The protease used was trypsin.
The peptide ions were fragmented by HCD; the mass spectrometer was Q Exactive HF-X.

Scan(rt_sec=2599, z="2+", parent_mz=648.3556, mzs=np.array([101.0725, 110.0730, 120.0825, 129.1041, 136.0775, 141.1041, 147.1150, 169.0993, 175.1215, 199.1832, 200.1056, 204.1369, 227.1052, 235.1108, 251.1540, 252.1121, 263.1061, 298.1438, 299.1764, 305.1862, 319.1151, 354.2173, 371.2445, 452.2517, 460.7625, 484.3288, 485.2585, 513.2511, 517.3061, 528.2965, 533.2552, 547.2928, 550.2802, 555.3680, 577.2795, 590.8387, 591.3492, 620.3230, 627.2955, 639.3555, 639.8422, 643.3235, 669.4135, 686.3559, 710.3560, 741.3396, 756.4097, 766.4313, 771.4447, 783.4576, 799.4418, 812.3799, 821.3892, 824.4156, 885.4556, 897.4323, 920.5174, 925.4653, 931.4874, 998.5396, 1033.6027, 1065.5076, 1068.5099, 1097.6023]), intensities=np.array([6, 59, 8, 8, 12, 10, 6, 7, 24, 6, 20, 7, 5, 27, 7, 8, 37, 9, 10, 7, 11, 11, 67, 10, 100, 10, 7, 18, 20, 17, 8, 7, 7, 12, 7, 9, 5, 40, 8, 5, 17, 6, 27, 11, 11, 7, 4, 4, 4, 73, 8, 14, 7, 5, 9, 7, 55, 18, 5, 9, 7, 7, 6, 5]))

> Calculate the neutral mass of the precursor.
Using (m/z − 1.00728) × 2, the mass is 1294.697 Da.

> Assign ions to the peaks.
- imm(H), 110.07
- imm(F), 120.08
- y1, 175.12
- a2, 235.11
- IH internal, 251.15
- HN internal, 252.11
- b2, 263.11
- y3-17, 354.22
- y3, 371.24
- y8-17^2, 452.25
- y8^2, 460.76
- y4, 484.33
- a4, 485.26
- b4, 513.25
- y9^2, 517.31
- y5, 555.37
- y10^2, 590.84
- b5, 627.30
- p-18^2, 639.36
- p-17^2, 639.84
- y6, 669.41
- b6, 741.34
- y7-17, 766.43
- y7, 783.46
- b7, 812.38
- y8, 920.52
- b8, 925.47
- y9, 1033.60

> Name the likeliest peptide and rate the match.
DFIHNNAIPVR
Confidence: 0.99
Looks chimeric with: AQVIEIDPANAR [z=2] - b2 200.11, b3 299.18, y5 528.30, y6 643.32, y7 756.41, y8 885.46, y9 998.54, y10 1097.60